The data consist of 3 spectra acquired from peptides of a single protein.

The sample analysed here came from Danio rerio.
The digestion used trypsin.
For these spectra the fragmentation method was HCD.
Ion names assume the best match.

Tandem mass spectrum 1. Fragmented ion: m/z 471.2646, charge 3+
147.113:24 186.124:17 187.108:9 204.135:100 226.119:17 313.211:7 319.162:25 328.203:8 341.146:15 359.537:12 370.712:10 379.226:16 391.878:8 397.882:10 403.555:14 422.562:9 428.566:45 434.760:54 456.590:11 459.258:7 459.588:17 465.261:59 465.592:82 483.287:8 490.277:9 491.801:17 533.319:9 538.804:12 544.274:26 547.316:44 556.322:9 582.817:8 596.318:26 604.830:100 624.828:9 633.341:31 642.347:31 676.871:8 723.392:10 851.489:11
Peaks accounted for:
604.830 b10^2+
204.135 y2
465.592 parent-17^3+
465.261 parent-18^3+
434.760 b7^2+
547.316 b9^2+
633.341 b11^2+
596.318 b10-17^2+
544.274 y5
319.162 y3
147.113 y1
226.119 PQ internal
186.124 y2-18
341.146 PQD internal
538.804 b9-17^2+
851.489 b7-17
723.392 b6-17
370.712 b6^2+
624.828 b11-17^2+
187.108 y2-17
483.287 b8^2+
459.258 QTTK internal
313.211 b2
Candidate: RRPQTTKPQDGK - 0.99

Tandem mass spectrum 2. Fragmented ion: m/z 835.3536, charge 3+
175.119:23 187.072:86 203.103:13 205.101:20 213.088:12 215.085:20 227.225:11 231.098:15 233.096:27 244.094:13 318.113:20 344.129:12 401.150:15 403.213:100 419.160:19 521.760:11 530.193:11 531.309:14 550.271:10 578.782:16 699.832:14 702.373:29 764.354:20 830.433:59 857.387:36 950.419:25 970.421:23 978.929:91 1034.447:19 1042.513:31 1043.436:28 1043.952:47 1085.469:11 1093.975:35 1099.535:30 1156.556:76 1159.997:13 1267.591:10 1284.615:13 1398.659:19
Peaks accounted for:
403.213 y3
978.929 y19^2+
187.072 b2
1156.556 y11
830.433 y7
857.387 y16^2+
1093.975 y21^2+
1042.513 y9
1099.535 y10
702.373 y6
233.096 MT internal
950.419 y18^2+
970.421 y19-17^2+
175.119 y1
764.354 y14^2+
205.101 MT-28 internal
318.113 b3
215.085 MT-18 internal
1034.447 y20-18^2+
419.160 b4
1398.659 y13
578.782 y11^2+
231.098 TE internal
401.150 b4-18
531.309 y4
699.832 y13^2+
203.103 TE-28 internal
1284.615 y12
244.094 EN internal
213.088 PD internal
1085.469 y21-17^2+
530.193 b5-18
521.760 y9^2+
550.271 y10^2+
1267.591 y12-17
Candidate: GEMTEGGEGEENQGGPDQGNKPMR - 0.99

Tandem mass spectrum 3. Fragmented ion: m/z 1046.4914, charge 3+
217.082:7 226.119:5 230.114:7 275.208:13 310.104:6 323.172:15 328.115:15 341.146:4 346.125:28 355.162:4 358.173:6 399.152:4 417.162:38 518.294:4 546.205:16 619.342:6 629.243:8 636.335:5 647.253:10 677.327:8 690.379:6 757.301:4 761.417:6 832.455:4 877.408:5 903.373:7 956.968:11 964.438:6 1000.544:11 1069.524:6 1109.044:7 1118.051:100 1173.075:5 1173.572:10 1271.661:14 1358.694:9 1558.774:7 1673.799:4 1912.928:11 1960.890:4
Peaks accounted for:
1118.051 y24^2+
417.162 b4
346.125 b3
546.205 b5
328.115 b3-18
323.172 QPP internal
1271.661 y14
275.208 y2
956.968 y21^2+
1000.544 y11
1912.928 y21
1173.572 y25-17^2+
647.253 b6
1358.694 y15
629.243 b6-18
1558.774 y17
230.114 TQ internal
903.373 b8
1109.044 y24-18^2+
217.082 b2
690.379 y7
358.173 TQQ internal
619.342 y6
1069.524 y23^2+
761.417 y8
226.119 QP internal
1173.075 y25-18^2+
636.335 y14^2+
399.152 b4-18
518.294 y5
757.301 b7-18
355.162 PAAD internal
832.455 y9
1673.799 y18
Candidate: [Acetyl]-SSEAETQQPPQPAADAESPSSPAAAATAGDKK - 0.99

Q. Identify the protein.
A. Y-box-binding protein 1 (ybx1, B5DE31).

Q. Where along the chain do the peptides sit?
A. SSEAETQQPPQPAADAESPSSPAAAATAGDKK (2-33), GEMTEGGEGEENQGGPDQGNKPMR (201-224), RRPQTTKPQDGK (276-287).

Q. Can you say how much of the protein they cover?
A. The peptides include 68 of the 310 residues of the protein (22%).